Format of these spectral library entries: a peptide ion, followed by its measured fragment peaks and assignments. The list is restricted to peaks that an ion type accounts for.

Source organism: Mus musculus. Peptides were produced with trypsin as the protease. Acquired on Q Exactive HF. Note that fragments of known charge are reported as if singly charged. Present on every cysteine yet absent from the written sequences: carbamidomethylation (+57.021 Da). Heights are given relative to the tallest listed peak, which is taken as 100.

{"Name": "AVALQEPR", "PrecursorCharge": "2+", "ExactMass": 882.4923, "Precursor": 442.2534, "peaks": [[143.118, 40, "a_2"], [157.134, 8, "internal AL-CO"], [158.092, 7, "y_1-NH3"], [171.113, 23, "b_2"], [175.119, 10, "y_1"], [185.129, 4, "internal AL"], [242.150, 16, "b_3"], [255.145, 10, "y_2-NH3"], [256.135, 1, "y_4-H2O^2"], [258.109, 2, "internal QE"], [265.140, 2, "y_4^2"], [272.172, 38, "y_2"], [321.682, 3, "y_5^2"], [401.216, 10, "y_3"], [511.263, 1, "y_4-H2O"], [512.247, 3, "y_4-NH3"], [529.273, 32, "y_4"], [642.358, 25, "y_5"], [696.367, 1, "y_6-NH3"], [713.395, 100, "y_6"]]}
Probability correct: 99%

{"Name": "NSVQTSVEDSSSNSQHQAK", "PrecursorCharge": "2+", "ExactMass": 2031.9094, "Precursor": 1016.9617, "peaks": [[202.083, 10, "b_2"], [230.114, 4, "internal QT"], [273.155, 2, "a_3"], [283.141, 4, "b_3-H2O"], [301.151, 17, "b_3"], [429.212, 4, "b_4"], [483.269, 5, "y_4"], [530.257, 4, "b_5"], [698.352, 9, "y_6"], [857.887, 4, "y_16-H2O^2"], [899.435, 3, "y_8"], [1073.498, 12, "y_10"], [1188.528, 7, "y_11"], [1317.566, 33, "y_12"], [1416.638, 11, "y_13"], [1503.666, 25, "y_14"], [1604.712, 21, "y_15"], [1732.771, 9, "y_16"], [2032.921, 100, "parent"]]}
Probability correct: 99%

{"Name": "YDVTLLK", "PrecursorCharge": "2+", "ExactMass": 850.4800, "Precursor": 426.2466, "peaks": [[147.113, 34, "y_1"], [242.186, 6, "y_2-H2O"], [251.103, 38, "a_2"], [260.197, 48, "y_2"], [279.097, 38, "b_2"], [296.197, 26, "internal VTL-H2O"], [298.140, 23, "internal DVT-H2O"], [314.207, 10, "internal VTL"], [316.150, 25, "internal DVT"], [373.281, 20, "y_3"], [417.245, 26, "parent-H2O^2"], [429.234, 16, "internal DVTL"], [474.329, 44, "y_4"], [573.397, 81, "y_5"], [670.415, 6, "y_6-H2O"], [688.424, 100, "y_6"]]}
Probability correct: 99%

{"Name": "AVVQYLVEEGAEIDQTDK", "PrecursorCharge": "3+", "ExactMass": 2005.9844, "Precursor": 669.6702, "peaks": [[143.118, 17, "a_2"], [147.113, 25, "y_1"], [171.113, 22, "b_2"], [228.134, 35, "internal VQ"], [244.093, 15, "internal DQ"], [262.140, 15, "y_2"], [363.188, 15, "y_3"], [561.301, 16, "b_5"], [606.273, 72, "y_5"], [674.388, 48, "b_6"], [719.355, 97, "y_6"], [830.383, 29, "y_7-H2O"], [848.398, 100, "y_7"], [976.458, 31, "y_9"]]}
Probability correct: 99%